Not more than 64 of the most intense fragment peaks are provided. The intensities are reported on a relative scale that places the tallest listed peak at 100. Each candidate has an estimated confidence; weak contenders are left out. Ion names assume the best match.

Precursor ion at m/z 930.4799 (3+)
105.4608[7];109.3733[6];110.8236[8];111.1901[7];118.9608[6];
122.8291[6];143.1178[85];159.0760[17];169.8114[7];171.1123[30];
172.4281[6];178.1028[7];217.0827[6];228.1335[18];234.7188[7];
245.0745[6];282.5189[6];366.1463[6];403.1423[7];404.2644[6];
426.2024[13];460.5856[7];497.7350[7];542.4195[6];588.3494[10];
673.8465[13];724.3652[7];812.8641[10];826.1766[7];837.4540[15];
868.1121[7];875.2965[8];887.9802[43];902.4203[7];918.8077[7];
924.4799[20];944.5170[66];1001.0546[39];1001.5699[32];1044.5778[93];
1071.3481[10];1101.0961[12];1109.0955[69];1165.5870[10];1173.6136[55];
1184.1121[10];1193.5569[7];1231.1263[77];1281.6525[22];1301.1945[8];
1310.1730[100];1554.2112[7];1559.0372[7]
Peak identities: y12^2+ = 673.8465, y13^2+ = 724.3652, y15^2+ = 837.4540, y16^2+ = 887.9802, y17^2+ = 944.5170, y18^2+ = 1001.0546, y19^2+ = 1044.5778, y20^2+ = 1109.0955, y21^2+ = 1173.6136, y22^2+ = 1231.1263, y23^2+ = 1281.6525, y24^2+ = 1310.1730, b2 = 171.1123, b3 = 228.1335, b9 = 902.4203, y2-H2O = 159.0760, b5-H2O = 426.2024, a2 = 143.1178, parent-H2O^3+ = 924.4799, int. TD = 217.0827, int. DE = 245.0745
Rank 1: GLGTDEESILTLLTSRSNAQRQEISA
Confidence in the match: very likely, 90%
Modified residues: none | Monoisotopic mass: 2788.4203 Da | Mass error: -0.9 ppm | From protein: Annexin A5 (ANXA5, P08758) | Protein positions: 30-55 | Organism: Homo sapiens | Measured neutral mass: 2788.418 Da | Stretches of unproven order: G1-L2, S15-A26

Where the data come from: The sample material stems from Homo sapiens. Fragmentation = HCD.